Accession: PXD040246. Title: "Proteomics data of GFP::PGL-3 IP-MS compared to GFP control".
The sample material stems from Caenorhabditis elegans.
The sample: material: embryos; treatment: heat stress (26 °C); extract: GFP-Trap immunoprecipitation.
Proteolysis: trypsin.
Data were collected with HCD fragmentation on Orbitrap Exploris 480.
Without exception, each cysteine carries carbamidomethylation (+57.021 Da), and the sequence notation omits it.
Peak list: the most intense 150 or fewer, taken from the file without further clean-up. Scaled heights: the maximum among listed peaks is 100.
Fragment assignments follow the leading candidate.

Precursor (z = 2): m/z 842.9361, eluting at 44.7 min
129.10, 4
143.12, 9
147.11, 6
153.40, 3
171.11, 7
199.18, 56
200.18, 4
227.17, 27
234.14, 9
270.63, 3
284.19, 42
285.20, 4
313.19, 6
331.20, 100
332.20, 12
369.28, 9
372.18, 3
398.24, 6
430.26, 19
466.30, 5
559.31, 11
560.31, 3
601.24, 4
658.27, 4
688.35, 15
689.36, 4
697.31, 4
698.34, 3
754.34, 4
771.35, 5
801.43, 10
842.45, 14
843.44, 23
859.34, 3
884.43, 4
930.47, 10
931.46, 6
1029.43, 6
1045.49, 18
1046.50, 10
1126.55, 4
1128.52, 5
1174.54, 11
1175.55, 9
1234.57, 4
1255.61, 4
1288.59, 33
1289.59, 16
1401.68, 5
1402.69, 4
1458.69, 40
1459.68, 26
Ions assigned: 129.10 (y1-H2O+), 143.12 (LG-CO internal), 147.11 (y1+), 171.11 (LG internal), 199.18 (a2+), 200.18 (a2+ iso1), 227.17 (b2+), 234.14 (y2+), 284.19 (b3+), 285.20 (b3+ iso1), 313.19 (y3-H2O+), 331.20 (y3+), 332.20 (y3+ iso1), 372.18 (EIE internal), 398.24 (LGLN internal), 430.26 (y4+), 559.31 (y5+), 560.31 (y5+ iso1), 688.35 (y6+), 801.43 (y7+), 884.43 (b8+), 930.47 (y8+), 1045.49 (y9+), 1046.50 (y9+ iso1), 1126.55 (b10+), 1174.54 (y10+), 1175.55 (y10+ iso1), 1255.61 (b11+), 1288.59 (y11+), 1289.59 (y11+ iso1), 1401.68 (y12+), 1402.69 (y12+ iso1), 1458.69 (y13+), 1459.68 (y13+ iso1)
Best candidate: ILGLNEDEIEEVPSK
Reliability: secure
Modified residues: none; Theoretical neutral mass: 1683.8567 Da; Matched intensity: 83%; Taxon: Caenorhabditis elegans; Neutral mass: 1683.858 Da; Residues the ladder does not order: none